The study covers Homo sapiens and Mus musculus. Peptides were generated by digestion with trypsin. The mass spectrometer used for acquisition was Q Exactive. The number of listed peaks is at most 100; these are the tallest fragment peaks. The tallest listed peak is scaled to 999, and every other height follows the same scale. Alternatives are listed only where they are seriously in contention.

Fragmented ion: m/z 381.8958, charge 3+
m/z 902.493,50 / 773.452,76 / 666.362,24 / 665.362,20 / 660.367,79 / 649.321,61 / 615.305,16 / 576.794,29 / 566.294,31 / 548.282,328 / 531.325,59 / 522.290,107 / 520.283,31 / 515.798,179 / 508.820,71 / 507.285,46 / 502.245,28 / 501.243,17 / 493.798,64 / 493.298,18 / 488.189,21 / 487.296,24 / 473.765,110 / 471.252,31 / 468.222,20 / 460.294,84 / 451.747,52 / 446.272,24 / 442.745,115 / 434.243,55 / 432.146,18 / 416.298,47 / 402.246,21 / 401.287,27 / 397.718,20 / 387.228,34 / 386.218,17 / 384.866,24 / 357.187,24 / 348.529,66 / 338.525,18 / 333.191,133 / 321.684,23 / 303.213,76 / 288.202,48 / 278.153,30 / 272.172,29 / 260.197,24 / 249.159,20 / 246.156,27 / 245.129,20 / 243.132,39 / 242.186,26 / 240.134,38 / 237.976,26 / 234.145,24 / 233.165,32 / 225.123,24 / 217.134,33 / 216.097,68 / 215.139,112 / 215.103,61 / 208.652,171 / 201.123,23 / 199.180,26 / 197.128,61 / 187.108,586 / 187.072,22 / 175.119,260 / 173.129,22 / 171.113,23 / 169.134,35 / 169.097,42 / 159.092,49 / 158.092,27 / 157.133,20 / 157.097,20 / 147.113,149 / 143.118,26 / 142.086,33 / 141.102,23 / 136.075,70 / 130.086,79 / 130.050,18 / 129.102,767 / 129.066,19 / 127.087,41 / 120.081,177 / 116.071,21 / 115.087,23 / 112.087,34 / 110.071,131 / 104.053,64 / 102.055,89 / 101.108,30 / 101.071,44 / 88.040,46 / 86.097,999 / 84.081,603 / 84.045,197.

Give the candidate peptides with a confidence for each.
IKELEDLKR
Est. probability: 99%

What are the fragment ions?
Imm-E-H2O 84.045, Imm-K-NH3 84.081, Imm-L/I 86.097, Imm-D 88.040, Imm-K 101.108, Imm-E 102.055, Imm-R-NH3 112.087, y1-NH3 158.092, y1 175.119, y3++ 208.652, b4-NH3++ 234.145, b2 242.186, y2 303.213, y5-H2O++ 321.684, y6++ 387.228, y3 416.298, y7-H2O++ 442.745, y7++ 451.747, y8-NH3++ 507.285, y8++ 515.798, y4 531.325, y5 660.367, y6 773.452, y7 902.493